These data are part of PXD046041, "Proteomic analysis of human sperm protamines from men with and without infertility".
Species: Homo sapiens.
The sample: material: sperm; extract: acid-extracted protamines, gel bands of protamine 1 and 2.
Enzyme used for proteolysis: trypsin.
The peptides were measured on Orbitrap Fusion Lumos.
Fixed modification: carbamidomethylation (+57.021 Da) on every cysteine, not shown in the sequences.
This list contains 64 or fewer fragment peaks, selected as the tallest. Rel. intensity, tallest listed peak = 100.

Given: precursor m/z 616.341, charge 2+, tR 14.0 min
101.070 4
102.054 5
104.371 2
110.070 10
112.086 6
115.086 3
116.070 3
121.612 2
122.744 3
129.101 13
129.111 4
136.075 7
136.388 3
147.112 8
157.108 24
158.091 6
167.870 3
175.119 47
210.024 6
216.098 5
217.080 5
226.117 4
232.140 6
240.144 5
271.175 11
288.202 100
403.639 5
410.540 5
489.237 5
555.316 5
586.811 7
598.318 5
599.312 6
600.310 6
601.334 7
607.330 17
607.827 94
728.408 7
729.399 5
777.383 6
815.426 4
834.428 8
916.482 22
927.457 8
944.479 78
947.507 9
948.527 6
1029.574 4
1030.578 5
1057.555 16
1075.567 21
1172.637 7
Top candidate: RQLSSGVSEIR
Confidence: near certain, 99%
Molecular formula: C50H90N18O18; Calculated mass: 1230.6680 Da; Explained intensity: 76%; Source protein: Heat shock protein beta-1 (HSPB1, P04792); Residues: 79-89; Termini: one end was not made by the enzyme; Stretches of unproven order: S4-V7
Peak assignments: 175.119 y1; 288.202 y2; 834.428 y8; 947.507 y9; 1075.567 y10; 728.408 b7; 815.426 b8; 944.479 b9; 1057.555 b10; 157.108 y1-H2O; 158.091 y1-NH3; 271.175 y2-NH3; 729.399 y7-H2O; 927.457 b9-NH3; 129.111 a1; 916.482 a9; 607.330 p-H2O²⁺; 607.827 p-NH3²⁺; 217.080 SE internal; 101.070 imm. Q; 102.054 imm. E; 112.086 imm. R-NH3